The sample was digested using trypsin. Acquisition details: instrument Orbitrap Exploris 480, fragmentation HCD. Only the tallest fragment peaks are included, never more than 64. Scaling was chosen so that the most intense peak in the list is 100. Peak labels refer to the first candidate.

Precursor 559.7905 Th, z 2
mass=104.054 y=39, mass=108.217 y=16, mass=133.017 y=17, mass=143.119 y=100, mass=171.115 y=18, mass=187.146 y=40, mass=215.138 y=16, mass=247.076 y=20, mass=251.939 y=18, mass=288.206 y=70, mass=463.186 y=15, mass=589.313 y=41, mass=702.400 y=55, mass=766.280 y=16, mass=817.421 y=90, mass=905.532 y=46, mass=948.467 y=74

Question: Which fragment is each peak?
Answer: 104.05: M immonium | 143.12: a2 | 171.12: b2 | 247.08: MD internal | 288.21: y2 | 589.31: y4 | 702.40: y5 | 817.42: y6 | 948.47: y7

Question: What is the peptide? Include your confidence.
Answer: GIMDIWDLR [99%]

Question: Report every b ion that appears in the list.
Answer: b2.

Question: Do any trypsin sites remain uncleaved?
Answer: None present.